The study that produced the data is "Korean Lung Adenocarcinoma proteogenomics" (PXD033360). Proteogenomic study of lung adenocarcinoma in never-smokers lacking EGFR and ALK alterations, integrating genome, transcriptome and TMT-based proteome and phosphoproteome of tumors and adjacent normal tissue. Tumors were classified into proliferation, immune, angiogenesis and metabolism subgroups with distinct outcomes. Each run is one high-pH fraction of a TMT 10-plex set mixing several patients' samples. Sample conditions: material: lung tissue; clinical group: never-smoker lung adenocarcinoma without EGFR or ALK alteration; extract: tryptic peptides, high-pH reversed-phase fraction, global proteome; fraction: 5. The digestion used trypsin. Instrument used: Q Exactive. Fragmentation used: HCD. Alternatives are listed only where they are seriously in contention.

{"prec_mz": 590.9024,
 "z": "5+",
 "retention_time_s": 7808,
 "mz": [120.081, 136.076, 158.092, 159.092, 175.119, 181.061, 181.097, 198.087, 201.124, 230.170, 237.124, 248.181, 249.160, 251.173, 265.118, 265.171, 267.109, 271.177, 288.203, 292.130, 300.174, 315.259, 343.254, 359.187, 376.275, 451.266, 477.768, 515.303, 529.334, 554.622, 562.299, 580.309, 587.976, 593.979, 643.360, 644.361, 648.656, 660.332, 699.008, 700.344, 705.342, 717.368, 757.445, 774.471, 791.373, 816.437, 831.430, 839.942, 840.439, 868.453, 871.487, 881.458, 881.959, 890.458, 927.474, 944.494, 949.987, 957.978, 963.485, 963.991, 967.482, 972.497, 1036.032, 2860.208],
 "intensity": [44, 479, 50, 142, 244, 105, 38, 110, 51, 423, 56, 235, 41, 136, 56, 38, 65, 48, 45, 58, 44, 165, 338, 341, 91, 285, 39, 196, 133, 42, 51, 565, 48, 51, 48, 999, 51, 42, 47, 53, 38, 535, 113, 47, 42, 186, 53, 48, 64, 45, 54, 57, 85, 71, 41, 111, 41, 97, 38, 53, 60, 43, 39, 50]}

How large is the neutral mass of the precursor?
M = (m/z − 1.00728) × 5 = 2949.476 Da.

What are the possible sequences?
1. (+229.16)-IWDLNM(+15.99)ENRPVETYQVHEYLR, firm

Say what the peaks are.
175.119: y1
288.203: y2
451.266: y3
580.309: y4
717.368: y5
359.187: y5²⁺
816.437: y6
944.494: y7
343.254: b1
529.334: b2
644.361: b3
757.445: b4
871.487: b5
158.092: y1-NH3
271.177: y2-NH3
562.299: y4-H2O
700.344: y5-NH3
927.474: y7-NH3
957.978: y15-H2O²⁺
315.259: a1
237.124: internal TY-CO
265.118: internal TY
267.109: internal HE
292.130: internal YQ
136.076: Y immonium
159.092: W immonium
230.170: intact tag